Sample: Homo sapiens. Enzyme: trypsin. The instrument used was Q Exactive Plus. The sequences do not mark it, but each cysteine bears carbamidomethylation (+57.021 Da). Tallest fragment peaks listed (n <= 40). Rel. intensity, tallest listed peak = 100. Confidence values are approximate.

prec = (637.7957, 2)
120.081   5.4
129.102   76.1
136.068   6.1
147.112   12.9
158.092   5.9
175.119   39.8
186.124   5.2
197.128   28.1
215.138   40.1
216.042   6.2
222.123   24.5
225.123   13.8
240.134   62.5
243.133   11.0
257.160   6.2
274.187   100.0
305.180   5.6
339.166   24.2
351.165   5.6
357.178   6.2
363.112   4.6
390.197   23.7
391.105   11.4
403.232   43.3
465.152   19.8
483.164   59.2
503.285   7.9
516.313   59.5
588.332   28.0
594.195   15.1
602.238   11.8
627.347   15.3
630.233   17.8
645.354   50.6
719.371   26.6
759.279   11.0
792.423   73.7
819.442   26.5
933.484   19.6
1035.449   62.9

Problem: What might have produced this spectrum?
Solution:
1. (pyro)-QKY(ph)FELEVR, very strong

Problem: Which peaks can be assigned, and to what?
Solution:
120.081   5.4 [immonium F]
129.102   76.1 [?]
136.068   6.1 [?]
147.112   12.9 [?]
158.092   5.9 [y1-17]
175.119   39.8 [y1]
186.124   5.2 [?]
197.128   28.1 [?]
215.138   40.1 [internal EL-28]
216.042   6.2 [immonium Y(ph)]
222.123   24.5 [b2-18]
225.123   13.8 [internal EL-18]
240.134   62.5 [b2]
243.133   11.0 [internal EL]
257.160   6.2 [y2-17]
274.187   100.0 [y2]
305.180   5.6 [?]
339.166   24.2 [?]
351.165   5.6 [?]
357.178   6.2 [?]
363.112   4.6 [internal Y(ph)F-28]
390.197   23.7 [?]
391.105   11.4 [internal Y(ph)F]
403.232   43.3 [y3]
465.152   19.8 [b3-18]
483.164   59.2 [b3]
503.285   7.9 [?]
516.313   59.5 [y4]
588.332   28.0 [?]
594.195   15.1 [?]
602.238   11.8 [a4]
627.347   15.3 [y5-18]
630.233   17.8 [b4]
645.354   50.6 [y5]
719.371   26.6 [?]
759.279   11.0 [b5]
792.423   73.7 [y6]
819.442   26.5 [?]
933.484   19.6 [?]
1035.449   62.9 [y7]

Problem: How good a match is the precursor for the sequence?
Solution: Theoretical m/z 637.7945; mass error +1.9 ppm.